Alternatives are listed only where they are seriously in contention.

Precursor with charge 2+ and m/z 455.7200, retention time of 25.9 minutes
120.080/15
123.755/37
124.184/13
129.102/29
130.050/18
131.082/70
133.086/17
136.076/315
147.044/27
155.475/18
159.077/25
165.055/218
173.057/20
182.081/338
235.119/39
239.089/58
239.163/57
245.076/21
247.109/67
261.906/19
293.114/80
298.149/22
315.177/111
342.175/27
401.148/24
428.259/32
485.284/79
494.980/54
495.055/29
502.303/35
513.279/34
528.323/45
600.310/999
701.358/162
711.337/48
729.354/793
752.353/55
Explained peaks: {"182.081": "y1 +Y", "752.353": "y6", "159.077": "b2 +SA", "315.177": "b3 +R", "428.259": "b4 +I", "485.284": "b5 +G", "600.310": "b6 +D", "729.354": "b7 +E", "293.114": "y2-H2O", "298.149": "b3-NH3", "711.337": "b7-H2O", "131.082": "a2", "701.358": "a7", "173.057": "int GD", "245.076": "int DE", "136.076": "imm(Y)"}
Top candidate: SARIGDEY
Confidence: high, 99%
Chemical formula: C38H59N11O15
Monoisotopic mass: 909.4192 Da
Error: +6.8 ppm
Share of listed intensity explained: 78%
Bonds covered: 6 of 7
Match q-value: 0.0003
Protein: Ribosome biogenesis protein BOP1 (BOP1, Q14137)
Residues: 115-122
Taxon: Homo sapiens
Precursor neutral mass: 909.425 Da
Order not shown by the fragments: S1-A2

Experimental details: Organism of origin: Homo sapiens. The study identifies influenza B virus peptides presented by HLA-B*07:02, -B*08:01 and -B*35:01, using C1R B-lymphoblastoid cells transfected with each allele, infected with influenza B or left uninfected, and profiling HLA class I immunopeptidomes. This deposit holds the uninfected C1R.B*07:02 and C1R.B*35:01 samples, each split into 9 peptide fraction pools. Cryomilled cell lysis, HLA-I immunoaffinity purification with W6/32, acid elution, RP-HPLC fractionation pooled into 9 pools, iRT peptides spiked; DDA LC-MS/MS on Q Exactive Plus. Experimental condition: strain: C1R.B*35:01; material: B-lymphoblastoid cells; genotype: transfected with HLA-B*35:01; treatment: uninfected; extract: HLA class I peptides immunopurified with W6/32 antibody; fraction: pool 8. No protease was added before measurement.